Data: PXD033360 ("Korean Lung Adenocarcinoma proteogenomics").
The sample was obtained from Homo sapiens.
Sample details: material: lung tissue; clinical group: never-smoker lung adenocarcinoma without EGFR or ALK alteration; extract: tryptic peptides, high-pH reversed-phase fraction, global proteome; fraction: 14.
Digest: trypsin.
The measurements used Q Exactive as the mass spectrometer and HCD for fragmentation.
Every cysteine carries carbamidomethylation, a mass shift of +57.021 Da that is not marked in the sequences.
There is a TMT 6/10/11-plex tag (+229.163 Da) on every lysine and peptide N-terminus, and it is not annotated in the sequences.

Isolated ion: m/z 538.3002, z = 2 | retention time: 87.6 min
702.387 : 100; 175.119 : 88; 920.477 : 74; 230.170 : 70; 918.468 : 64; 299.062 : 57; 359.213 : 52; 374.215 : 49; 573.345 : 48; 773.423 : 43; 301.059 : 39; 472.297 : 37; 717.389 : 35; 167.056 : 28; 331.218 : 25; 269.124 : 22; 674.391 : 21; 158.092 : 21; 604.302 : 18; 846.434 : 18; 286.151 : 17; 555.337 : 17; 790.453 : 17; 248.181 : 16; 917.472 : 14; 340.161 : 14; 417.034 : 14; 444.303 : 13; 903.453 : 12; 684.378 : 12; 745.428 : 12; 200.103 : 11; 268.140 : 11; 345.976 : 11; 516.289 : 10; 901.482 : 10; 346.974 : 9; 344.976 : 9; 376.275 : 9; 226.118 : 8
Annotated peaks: y1 +R at 175.119 | y3 +AQ at 374.215 | y5 +TE at 604.302 | y6 +L at 717.389 | b1 +E at 359.213 | b2 +L at 472.297 | b3 +T at 573.345 | b4 +E at 702.387 | b5 +A at 773.423 | b6 +Q at 901.482 | y1-17 at 158.092 | y2-17 at 286.151 | b3-18 at 555.337 | b4-18 at 684.378 | a1 at 331.218 | a2 at 444.303 | a4 at 674.391 | a5 at 745.428 | internal AQ at 200.103 | intact tag at 230.170
Likeliest peptide: ELTEAQR [confident]
Formula: C42[13C]4H79N12[15N]O16; Calculated mass: 1074.5872 Da; Intensity explained: 60%; Source protein: Retinoic acid receptor responder protein 2 (RARRES2, Q99969); Protein's organism: Homo sapiens; Measured neutral mass: 1074.586 Da; Termini: one end was not made by the enzyme; Order not fixed by the main ion series: none